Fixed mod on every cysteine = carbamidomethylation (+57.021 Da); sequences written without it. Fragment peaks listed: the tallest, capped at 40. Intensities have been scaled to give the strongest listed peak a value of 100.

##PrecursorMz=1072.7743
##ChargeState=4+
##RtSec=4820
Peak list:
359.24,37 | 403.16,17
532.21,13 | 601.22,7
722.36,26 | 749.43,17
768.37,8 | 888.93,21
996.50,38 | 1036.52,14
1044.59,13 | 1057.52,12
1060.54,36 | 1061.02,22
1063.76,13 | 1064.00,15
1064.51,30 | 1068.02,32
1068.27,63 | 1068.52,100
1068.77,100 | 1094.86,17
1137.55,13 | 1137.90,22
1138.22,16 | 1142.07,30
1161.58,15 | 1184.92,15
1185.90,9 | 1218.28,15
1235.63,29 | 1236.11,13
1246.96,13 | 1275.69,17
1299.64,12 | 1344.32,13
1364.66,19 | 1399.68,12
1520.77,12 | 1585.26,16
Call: QQYESVAAKNLQEAEEWYKSKFADLSEAANRNNDALR picked at isotope +1
Match probability: 80%
Identified fragments:
ion	m/z
y3	359.24
y13^2+	722.36
y16^2+	888.93
y18^2+	996.50
y19^2+	1060.54
y20^2+	1142.07
y22^2+	1299.64
y24^2+	1399.68
y28^3+	1094.86
y29^3+	1137.55
y31^3+	1184.92
y33^3+	1246.96
y35^3+	1344.32
b3-17	403.16
b4-17	532.21
precursor-18^4+	1068.02
precursor-17^4+	1068.27
precursor-17^4+ isotope	1068.52
precursor-17^4+ 2nd isotope	1068.77

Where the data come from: The sample was prepared from Homo sapiens. Sample conditions: clinical group: rheumatoid arthritis; material: CD14+ monocytes; method: LC-MS/MS Q Exactive. Protease: trypsin. Fragmentation by HCD.